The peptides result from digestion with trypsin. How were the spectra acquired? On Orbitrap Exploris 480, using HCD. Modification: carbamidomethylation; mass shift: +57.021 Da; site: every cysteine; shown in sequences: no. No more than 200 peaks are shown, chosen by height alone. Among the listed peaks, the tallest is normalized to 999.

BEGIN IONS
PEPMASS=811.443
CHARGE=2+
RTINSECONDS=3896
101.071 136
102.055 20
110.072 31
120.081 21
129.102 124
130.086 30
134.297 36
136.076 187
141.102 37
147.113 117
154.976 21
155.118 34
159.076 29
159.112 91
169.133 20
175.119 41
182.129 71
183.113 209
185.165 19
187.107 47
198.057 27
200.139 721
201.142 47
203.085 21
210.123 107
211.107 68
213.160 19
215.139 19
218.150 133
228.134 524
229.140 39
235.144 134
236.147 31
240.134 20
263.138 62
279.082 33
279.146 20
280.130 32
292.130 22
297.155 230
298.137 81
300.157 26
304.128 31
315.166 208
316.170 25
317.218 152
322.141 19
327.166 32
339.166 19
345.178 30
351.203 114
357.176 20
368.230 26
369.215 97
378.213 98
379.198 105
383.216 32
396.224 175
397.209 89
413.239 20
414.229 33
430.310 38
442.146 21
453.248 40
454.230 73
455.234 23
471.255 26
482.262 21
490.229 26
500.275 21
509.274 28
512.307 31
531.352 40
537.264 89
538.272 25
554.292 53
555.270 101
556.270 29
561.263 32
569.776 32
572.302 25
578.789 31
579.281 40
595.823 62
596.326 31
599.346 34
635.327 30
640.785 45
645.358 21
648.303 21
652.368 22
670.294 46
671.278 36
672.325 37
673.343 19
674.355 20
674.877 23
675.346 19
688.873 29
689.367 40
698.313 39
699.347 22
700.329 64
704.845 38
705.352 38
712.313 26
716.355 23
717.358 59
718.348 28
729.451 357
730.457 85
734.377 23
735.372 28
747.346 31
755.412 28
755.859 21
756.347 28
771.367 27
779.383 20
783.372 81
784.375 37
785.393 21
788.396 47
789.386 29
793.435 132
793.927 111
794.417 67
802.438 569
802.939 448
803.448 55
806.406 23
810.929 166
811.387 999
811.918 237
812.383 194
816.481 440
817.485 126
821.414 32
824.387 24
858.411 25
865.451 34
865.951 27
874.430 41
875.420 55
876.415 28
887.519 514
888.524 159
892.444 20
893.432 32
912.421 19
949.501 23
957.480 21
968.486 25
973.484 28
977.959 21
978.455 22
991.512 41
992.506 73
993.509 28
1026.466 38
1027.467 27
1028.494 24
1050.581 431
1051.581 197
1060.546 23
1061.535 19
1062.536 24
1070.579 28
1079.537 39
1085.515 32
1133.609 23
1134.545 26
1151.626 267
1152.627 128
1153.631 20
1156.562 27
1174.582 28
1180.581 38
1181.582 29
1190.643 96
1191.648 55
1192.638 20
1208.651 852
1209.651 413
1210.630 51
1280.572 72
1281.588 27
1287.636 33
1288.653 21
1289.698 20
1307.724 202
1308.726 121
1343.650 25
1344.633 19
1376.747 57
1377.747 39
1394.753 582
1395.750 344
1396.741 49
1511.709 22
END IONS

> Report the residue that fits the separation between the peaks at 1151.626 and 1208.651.
gap=57.025; residue=glycine (G); residue mass=57.021

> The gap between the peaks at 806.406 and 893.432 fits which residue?
The step is 87.026; serine (S) has residue mass 87.032 and matches it.

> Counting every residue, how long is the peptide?
It contains 16 residues.

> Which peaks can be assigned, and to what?
m/z 147.11: y1 +K
m/z 218.15: y2 +A
m/z 317.22: y3 +V
m/z 531.35: y5 +TI
m/z 729.45: y7 +PT
m/z 816.48: y8 +S
m/z 887.52: y9 +A
m/z 1050.58: y10 +Y
m/z 1151.63: y11 +T
m/z 1208.65: y12 +G
m/z 1307.72: y13 +V
m/z 1394.75: y14 +S
m/z 228.13: b2 +QV
m/z 315.17: b3 +S
m/z 471.26: b5 +VG
m/z 572.30: b6 +T
m/z 735.37: b7 +Y
m/z 806.41: b8 +A
m/z 893.43: b9 +S
m/z 129.10: y1-H2O
m/z 130.09: y1-NH3
m/z 1133.61: y11-H2O
m/z 1190.64: y12-H2O
m/z 595.82: y12-H2O++
m/z 1289.70: y13-H2O
m/z 645.36: y13-H2O++
m/z 1376.75: y14-H2O
m/z 688.87: y14-H2O++
m/z 689.37: y14-NH3++
m/z 210.12: b2-H2O
m/z 211.11: b2-NH3
m/z 297.16: b3-H2O
m/z 298.14: b3-NH3
m/z 396.22: b4-H2O
m/z 397.21: b4-NH3
m/z 453.25: b5-H2O
m/z 454.23: b5-NH3
m/z 554.29: b6-H2O
m/z 717.36: b7-H2O
m/z 788.40: b8-H2O
m/z 875.42: b9-H2O
m/z 1174.58: b12-H2O
m/z 101.07: a1
m/z 200.14: a2
m/z 802.44: p-H2O++
m/z 159.08: internal GT
m/z 159.11: internal VS-CO
m/z 185.17: internal IV-CO
m/z 187.11: internal VS
m/z 213.16: internal IV
m/z 215.14: internal TI
m/z 300.16: internal PTT
m/z 304.13: internal GTY-H2O
m/z 322.14: internal GTY
m/z 345.18: internal SVGT
m/z 357.18: internal ASPT
m/z 413.24: internal PTTI
m/z 512.31: internal PTTIV
m/z 136.08: Y immonium
m/z 201.14: a2 M+1
m/z 316.17: b3 M+1
m/z 455.23: b5-NH3 M+1
m/z 596.33: y12-H2O++ M+1
m/z 730.46: y7 M+1
m/z 802.94: p-H2O++ M+1
m/z 803.45: p-H2O++ M+2
m/z 817.49: y8 M+1
m/z 876.42: b9-H2O M+1
m/z 888.52: y9 M+1
m/z 1051.58: y10 M+1
m/z 1152.63: y11 M+1
m/z 1153.63: y11 M+2
m/z 1191.65: y12-H2O M+1
m/z 1209.65: y12 M+1
m/z 1308.73: y13 M+1
m/z 1377.75: y14-H2O M+1
m/z 1395.75: y14 M+1

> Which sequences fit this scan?
1. QVSVGTYASPTTIVAK: 0.99

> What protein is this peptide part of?
Multidrug resistance protein MdtE (mdtE_2, A0A6N2VKF1, Bacteroides intestinalis), residues 186 to 201 (not unique: other genes encoding it, 4).